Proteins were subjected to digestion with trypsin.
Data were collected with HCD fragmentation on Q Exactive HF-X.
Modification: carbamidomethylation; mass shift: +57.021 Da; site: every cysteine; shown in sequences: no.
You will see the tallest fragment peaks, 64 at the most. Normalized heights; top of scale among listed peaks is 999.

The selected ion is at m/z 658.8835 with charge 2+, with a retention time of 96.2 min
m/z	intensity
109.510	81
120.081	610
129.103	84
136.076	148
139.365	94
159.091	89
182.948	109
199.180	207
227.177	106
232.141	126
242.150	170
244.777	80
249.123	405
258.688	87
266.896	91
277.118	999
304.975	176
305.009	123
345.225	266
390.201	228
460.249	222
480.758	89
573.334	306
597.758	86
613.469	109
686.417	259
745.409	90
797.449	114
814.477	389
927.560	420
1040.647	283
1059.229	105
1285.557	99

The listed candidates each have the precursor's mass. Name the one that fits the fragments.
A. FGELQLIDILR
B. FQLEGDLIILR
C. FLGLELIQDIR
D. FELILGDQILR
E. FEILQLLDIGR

E
The b and y ions that match come to 0 for A, 0 for B, 0 for C, 5 for D and 10 for E.

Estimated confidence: firm, 99%
Fragment matches: 120.081: imm(F); 199.180: internal-IL-CO; 227.177: internal-IL; 232.141: y2; 242.150: internal-LQ; 249.123: a2; 277.118: b2; 345.225: y3; 390.201: b3; 460.249: y4; 573.334: y5; 686.417: y6; 797.449: y7-NH3; 814.477: y7; 927.560: y8; 1040.647: y9